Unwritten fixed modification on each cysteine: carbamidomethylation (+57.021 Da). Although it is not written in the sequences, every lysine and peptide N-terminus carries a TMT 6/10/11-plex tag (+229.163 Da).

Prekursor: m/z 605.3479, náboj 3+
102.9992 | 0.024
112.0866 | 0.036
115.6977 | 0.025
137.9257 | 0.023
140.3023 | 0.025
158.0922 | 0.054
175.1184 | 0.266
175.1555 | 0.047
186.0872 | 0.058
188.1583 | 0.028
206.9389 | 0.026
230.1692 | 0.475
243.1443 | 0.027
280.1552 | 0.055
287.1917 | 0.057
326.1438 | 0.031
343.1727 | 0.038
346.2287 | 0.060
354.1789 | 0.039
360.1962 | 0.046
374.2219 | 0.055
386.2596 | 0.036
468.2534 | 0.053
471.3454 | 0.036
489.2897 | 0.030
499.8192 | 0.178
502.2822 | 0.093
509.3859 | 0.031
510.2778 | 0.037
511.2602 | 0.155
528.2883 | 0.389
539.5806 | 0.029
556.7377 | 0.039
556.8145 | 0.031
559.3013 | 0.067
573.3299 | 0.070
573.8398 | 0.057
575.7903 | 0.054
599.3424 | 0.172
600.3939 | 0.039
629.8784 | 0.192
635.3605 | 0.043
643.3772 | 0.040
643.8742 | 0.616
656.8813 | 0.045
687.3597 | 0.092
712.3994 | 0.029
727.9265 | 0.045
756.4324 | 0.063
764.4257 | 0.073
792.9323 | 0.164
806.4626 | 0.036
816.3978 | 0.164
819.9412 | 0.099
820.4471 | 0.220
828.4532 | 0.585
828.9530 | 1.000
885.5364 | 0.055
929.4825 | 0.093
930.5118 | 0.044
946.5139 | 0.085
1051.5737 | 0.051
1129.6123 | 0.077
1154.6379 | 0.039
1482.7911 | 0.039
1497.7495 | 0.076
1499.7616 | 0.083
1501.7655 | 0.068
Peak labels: [(175.1184, "y1"), (360.1962, "y3"), (528.2883, "y5"), (885.5364, "y6"), (499.8192, "y7²⁺"), (656.8813, "y10²⁺"), (764.4257, "y12²⁺"), (287.1917, "b1"), (374.2219, "b2"), (502.2822, "b3"), (559.3013, "b4"), (687.3597, "b5"), (816.3978, "b6"), (929.4825, "b7"), (643.8742, "b8²⁺"), (727.9265, "b10²⁺"), (756.4324, "b11²⁺"), (820.4471, "b12²⁺"), (158.0922, "y1-NH3"), (343.1727, "y3-NH3"), (511.2602, "y5-NH3"), (712.3994, "y11-NH3²⁺"), (635.3605, "b8-NH3²⁺"), (346.2287, "a2"), (599.3424, "precursor-H2O³⁺"), (186.0872, "int QG"), (354.1789, "int PAGQ"), (471.3454, "int LK"), (600.3939, "int ELK"), (112.0866, "immonium R-NH3"), (230.1692, "intact tag")]
Peptide: GSQGQELKPAGQR [confident]
Elemental formula: C71[13C]8H134N22[15N]2O24
Backbone bonds with an ion: 11 of 12
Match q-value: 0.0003
Precursor neutral mass: 1813.022 Da
Stretches of unproven order: P9-A10

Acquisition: Derived from Gallus gallus. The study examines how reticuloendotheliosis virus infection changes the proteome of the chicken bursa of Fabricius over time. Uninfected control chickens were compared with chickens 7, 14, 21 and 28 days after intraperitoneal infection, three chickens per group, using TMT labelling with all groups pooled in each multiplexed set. Sample conditions: strain: specific-pathogen-free chicken; material: bursa of Fabricius; fraction: 5. Cleavage enzyme: trypsin. The spectra come from Q Exactive Plus, and fragmentation was by HCD.